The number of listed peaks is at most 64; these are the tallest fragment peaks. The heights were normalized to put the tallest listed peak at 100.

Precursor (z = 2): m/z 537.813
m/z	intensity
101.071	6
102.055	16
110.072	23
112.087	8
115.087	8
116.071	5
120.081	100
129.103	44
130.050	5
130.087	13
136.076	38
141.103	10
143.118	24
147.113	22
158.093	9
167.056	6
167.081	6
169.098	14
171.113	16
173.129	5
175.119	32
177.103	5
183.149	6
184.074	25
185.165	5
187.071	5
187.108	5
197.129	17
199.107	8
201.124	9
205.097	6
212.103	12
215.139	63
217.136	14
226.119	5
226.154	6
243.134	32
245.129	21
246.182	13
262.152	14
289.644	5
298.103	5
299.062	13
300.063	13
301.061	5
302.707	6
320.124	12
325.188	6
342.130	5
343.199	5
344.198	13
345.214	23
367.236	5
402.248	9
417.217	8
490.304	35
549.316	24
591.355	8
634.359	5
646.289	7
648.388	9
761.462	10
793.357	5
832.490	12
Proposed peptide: LEAGITPFVK [99%]
Modifications: none
Molecular formula: C51H83N11O14
Monoisotopic mass: 1073.6121 Da
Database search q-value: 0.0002
Organism: Neurospora crassa
Marked peaks:
147.113 y1
246.182 y2
490.304 y4
591.355 y5
761.462 y7
832.490 y8
243.134 b2
129.103 y1-H2O
130.087 y1-NH3
215.139 a2
343.199 internal AGIT
344.198 internal PFV
102.055 immonium E
120.081 immonium F

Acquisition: The sample material stems from Neurospora crassa. The sample: strain: FGSC 2489; genotype: wild type; medium: Vogel's salts, pre-grown on 2% sucrose; treatment: glucomannodextrins; dose: 2 mM; time: 2 minute; extract: IMAC phosphopeptide enrichment. Protein digestion was performed with trypsin. Spectrometer: Q Exactive.